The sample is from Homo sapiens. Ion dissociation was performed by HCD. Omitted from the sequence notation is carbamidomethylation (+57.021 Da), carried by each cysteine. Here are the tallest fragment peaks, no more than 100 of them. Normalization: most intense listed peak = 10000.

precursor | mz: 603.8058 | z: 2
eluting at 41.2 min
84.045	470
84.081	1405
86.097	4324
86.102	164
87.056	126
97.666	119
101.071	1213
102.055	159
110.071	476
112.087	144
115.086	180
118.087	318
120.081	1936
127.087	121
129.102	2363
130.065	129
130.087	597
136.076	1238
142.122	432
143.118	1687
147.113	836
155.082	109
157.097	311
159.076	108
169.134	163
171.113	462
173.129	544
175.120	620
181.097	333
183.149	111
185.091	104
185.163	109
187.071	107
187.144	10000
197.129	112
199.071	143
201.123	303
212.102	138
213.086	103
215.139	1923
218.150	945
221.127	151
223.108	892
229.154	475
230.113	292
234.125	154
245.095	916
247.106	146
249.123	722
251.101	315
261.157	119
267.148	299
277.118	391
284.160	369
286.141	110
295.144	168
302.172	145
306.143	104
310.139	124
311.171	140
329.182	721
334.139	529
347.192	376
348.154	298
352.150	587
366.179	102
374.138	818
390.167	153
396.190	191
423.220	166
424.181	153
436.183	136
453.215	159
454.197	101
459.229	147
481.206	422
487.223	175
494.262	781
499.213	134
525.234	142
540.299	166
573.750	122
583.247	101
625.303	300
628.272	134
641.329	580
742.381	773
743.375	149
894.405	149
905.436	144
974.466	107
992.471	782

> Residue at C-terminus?
Lysine, symbol K.

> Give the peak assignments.
m/z 84.045: immonium E-H2O
m/z 84.081: immonium K-NH3
m/z 86.097: immonium L/I
m/z 102.055: immonium E
m/z 120.081: immonium F
m/z 129.102: y1-H2O
m/z 130.087: y1-NH3
m/z 136.076: immonium Y
m/z 147.113: y1
m/z 187.144: a2
m/z 197.129: b2-H2O
m/z 201.123: y2-NH3
m/z 215.139: b2
m/z 218.150: y2
m/z 221.127: internal TF-CO
m/z 223.108: internal SY-CO
m/z 249.123: internal TF
m/z 251.101: internal SY
m/z 267.148: internal FF-CO
m/z 277.118: internal FE
m/z 284.160: b3-H2O
m/z 295.144: internal FF
m/z 302.172: b3
m/z 329.182: y3-H2O
m/z 334.139: internal SYT-H2O
m/z 347.192: y3
m/z 348.154: internal FEA
m/z 352.150: internal SYT
m/z 396.190: internal TFF
m/z 494.262: y4
m/z 525.234: internal TFFE
m/z 641.329: y5
m/z 742.381: y6
m/z 905.436: y7
m/z 974.466: y8-H2O
m/z 992.471: y8

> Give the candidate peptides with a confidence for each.
TLSYTFFEAK
Confidence: almost certain

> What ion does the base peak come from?
It is a2 at m/z 187.144: the first 2 residues (TL), charge 1+, minus CO.

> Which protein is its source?
Cytochrome c oxidase assembly protein COX11, mitochondrial (COX11, Q9Y6N1), residues 256 to 265.

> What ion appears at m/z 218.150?
The signal at m/z 218.150 is annotated y2: the last 2 residues (AK), charge 1+.